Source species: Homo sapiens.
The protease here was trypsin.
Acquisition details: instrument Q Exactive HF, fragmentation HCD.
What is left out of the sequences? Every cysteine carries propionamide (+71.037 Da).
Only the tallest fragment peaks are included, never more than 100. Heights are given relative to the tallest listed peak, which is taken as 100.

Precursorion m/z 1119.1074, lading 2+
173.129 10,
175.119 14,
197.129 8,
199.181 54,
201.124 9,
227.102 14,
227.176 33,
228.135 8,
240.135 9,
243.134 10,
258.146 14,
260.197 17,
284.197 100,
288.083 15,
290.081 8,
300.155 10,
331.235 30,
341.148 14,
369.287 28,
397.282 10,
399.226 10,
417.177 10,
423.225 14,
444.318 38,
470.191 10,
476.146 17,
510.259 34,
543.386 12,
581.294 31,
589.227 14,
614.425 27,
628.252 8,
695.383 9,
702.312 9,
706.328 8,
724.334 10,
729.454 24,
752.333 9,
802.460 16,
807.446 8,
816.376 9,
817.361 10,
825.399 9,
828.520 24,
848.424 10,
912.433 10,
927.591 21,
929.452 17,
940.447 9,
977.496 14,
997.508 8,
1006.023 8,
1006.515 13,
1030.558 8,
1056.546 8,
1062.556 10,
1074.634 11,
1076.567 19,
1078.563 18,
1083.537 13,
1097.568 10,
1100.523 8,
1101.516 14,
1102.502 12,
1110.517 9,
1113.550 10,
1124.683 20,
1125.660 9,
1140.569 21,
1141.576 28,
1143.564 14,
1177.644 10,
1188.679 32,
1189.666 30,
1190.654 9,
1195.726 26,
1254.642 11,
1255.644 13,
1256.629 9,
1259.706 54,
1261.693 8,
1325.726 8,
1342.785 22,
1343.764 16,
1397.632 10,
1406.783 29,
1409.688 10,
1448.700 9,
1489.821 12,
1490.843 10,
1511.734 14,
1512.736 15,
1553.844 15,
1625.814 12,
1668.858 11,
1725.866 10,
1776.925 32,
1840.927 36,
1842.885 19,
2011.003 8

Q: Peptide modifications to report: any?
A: Yes. On the peptide: deamidation on N5 and oxidation on M12.

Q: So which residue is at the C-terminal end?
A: The residue is lysine (K).

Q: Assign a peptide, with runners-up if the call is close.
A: IIGIN(deam)GDFFANM(ox)VVDAVLAIK
Match confidence: 0.95
Other possibilities: none

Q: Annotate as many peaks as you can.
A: [(284.197, "b3"), (1259.706, "y12"), (199.181, "a2"), (444.318, "y4"), (1840.927, "y17"), (227.176, "b2"), (1188.679, "y11"), (1776.925, "y17-CH4SO"), (331.235, "y3"), (1406.783, "y13"), (369.287, "a4"), (614.425, "y6"), (828.520, "y8"), (729.454, "y7"), (927.591, "y9"), (260.197, "y2"), (1553.844, "y14"), (288.083, "N(deam)GD internal"), (977.496, "y18++"), (1006.515, "y19++ isotope"), (543.386, "y5"), (1668.858, "y15"), (1074.634, "y10"), (397.282, "b4"), (1409.688, "b13"), (1062.556, "y20++"), (912.433, "y17-NH3++"), (399.226, "IGIN(deam) internal"), (1725.866, "y16"), (695.383, "y13-NH3++"), (997.508, "y19-NH3++"), (1006.023, "y19++"), (1030.558, "y20-CH4SO++"), (2011.003, "y19")]

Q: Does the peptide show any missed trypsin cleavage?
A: No missed sites.

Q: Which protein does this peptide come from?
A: T-complex protein 1 subunit alpha (TCP1, P17987), residues 160 to 180.

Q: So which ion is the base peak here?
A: You are looking at b3 at m/z 284.197, which corresponds to the first 3 residues (IIG), charge 1+.

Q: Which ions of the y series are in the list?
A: y2, y3, y4, y5, y6, y7, y8, y9, y10, y11, y12, y13, y14, y15, y16, y17, y18, y19 and y20.